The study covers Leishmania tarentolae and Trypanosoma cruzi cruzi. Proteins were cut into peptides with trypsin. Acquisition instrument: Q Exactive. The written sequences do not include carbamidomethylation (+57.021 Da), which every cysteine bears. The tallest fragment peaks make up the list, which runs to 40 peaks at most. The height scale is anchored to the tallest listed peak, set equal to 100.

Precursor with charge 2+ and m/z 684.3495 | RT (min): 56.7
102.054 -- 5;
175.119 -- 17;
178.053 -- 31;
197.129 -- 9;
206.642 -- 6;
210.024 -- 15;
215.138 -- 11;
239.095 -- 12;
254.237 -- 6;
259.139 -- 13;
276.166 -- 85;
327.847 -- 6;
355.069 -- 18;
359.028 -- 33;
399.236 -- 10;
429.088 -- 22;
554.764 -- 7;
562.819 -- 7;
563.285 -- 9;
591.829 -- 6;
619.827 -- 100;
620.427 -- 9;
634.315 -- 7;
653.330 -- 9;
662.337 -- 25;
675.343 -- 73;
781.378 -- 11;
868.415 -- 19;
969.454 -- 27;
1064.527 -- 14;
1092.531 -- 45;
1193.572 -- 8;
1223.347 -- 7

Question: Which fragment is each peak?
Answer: 175.12 (y1), 276.17 (y2), 563.29 (y5), 634.32 (y6), 781.38 (y7), 868.42 (y8), 969.45 (y9), 619.83 (y11++), 399.24 (b3), 1092.53 (b10), 1193.57 (b11), 259.14 (y2-NH3), 554.76 (y10-NH3++), 102.05 (a1), 215.14 (a2), 675.34 (p-H2O++)

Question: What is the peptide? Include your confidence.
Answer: ELRTSFATGETR
Confidence: near certain, 99%
Runners-up: n/a

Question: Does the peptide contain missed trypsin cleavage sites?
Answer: 1 skipped, after R3.

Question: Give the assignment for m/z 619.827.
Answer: m/z: 619.827 | Ion: y11++ | Description: the last 11 residues (LRTSFATGETR), charge 2+

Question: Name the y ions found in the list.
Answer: y1, y2, y5, y6, y7, y8, y9 and y11.